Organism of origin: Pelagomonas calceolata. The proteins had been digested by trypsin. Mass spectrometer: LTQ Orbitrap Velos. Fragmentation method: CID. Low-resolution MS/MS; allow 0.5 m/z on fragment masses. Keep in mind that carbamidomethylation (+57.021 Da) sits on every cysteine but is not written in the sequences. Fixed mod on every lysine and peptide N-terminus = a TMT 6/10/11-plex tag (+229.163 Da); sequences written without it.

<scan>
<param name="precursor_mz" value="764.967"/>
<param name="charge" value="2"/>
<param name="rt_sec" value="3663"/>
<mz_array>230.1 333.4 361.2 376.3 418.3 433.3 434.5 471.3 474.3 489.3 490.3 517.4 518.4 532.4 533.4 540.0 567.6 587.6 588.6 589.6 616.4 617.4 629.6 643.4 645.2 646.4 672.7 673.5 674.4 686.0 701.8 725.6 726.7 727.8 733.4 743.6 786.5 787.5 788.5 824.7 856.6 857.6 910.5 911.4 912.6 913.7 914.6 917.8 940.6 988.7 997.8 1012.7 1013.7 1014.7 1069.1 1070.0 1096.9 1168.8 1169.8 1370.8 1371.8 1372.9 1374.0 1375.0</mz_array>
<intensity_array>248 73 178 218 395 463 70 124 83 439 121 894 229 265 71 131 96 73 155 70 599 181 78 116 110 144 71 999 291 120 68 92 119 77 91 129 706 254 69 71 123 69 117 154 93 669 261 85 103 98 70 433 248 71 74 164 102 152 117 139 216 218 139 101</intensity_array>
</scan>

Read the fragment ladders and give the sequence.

Given a precursor m/z of 764.967 and a charge of 2+, the neutral mass equals 1527.919 Da.

For the y series, read from the C-terminus and start from water plus a proton (19.018):
y1 376.3: +357.3 = K(+229.16)
y2 433.3: +57.0 = G
y3 532.4: +99.1 = V
y4 646.4: +114.0 = N
y5 743.6: +97.2 = P
y6 856.6: +113.0 = L/I
y7 913.7: +57.1 = G
y8 1012.7: +99.0 = V
y ion 1168.8: +156.1 = possibly R, or G + V
Whole peptide (MH+) minus the last y ion: 360.1 = M with the terminal +229.16

Start at 1.007 (a proton) and follow the b series from the N-terminus:
b1 361.2: +360.2 = M with the terminal +229.16
b2 418.3: +57.1 = G
b3 517.4: +99.1 = V
b4 616.4: +99.0 = V
b5 673.5: +57.1 = G
b6 786.5: +113.0 = L/I
b8 997.8: +211.3 = possibly N + P
The whole peptide (MH+ - H2O) lies 513.1 above the last b ion, matching possibly K(+229.16) + R

The sequence assigned to this spectrum is MGVVGLPNVGK, and its computed mass is 1527.921 Da. Telling L from I takes more than these masses.

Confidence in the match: near certain, 99%
Peak labels:
* 333.4 = a1
* 361.2 = b1
* 376.3 = y1
* 418.3 = b2
* 433.3 = y2
* 434.5 = y2 isotope
* 489.3 = a3
* 517.4 = b3
* 518.4 = b3 isotope
* 532.4 = y3
* 533.4 = y3 isotope
* 616.4 = b4
* 617.4 = b4 isotope
* 646.4 = y4
* 673.5 = b5
* 674.4 = b5 isotope
* 743.6 = y5
* 786.5 = b6
* 787.5 = b6 isotope
* 856.6 = y6
* 857.6 = y6 isotope
* 913.7 = y7
* 914.6 = y7 isotope
* 997.8 = b8
* 1012.7 = y8
* 1013.7 = y8 isotope
* 1168.8 = y10
* 1169.8 = y10 isotope